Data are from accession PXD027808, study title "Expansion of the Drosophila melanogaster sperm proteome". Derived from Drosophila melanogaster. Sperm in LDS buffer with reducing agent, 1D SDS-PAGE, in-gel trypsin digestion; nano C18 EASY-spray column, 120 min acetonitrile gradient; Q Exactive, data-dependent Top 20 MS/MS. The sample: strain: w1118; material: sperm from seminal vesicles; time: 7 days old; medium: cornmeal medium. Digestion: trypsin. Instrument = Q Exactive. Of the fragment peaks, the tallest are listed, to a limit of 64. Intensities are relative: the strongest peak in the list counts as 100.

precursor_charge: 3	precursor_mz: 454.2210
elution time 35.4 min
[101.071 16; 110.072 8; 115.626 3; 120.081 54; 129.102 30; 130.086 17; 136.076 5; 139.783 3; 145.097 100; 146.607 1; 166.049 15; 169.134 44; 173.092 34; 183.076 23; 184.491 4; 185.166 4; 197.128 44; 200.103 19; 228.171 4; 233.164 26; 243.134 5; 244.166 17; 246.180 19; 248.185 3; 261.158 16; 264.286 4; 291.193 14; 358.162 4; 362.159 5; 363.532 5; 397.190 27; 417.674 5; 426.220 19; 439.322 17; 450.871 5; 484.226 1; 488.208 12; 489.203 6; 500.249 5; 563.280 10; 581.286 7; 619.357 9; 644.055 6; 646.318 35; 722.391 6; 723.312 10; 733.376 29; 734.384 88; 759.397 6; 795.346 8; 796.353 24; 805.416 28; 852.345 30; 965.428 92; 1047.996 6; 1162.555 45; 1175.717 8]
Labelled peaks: y4 = 426.220, y5 = 563.280, y6 = 723.312, y6^2+ = 362.159, y7 = 852.345, y8 = 965.428, y10^2+ = 581.286, b2 = 200.103, y7-H2O^2+ = 417.674, b2-NH3 = 183.076, immonium Q = 101.071, immonium H = 110.072
Matches:
1. AQPVIEC(cam)HGHGR (prob. 99%)
Modifications: carbamidomethylation on C7 | Formula: C56H89N21O17S | Monoisotopic mass: 1359.6466 Da | Precursor error: -4.0 ppm | Matched intensity: 22% | Backbone bonds with an ion: 6 of 11 | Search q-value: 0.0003 | Protein: Viking, isoform A (vkg, Q9VMV5) | Location: 1680-1691 | Species: Drosophila melanogaster | Precursor neutral mass: 1359.641 Da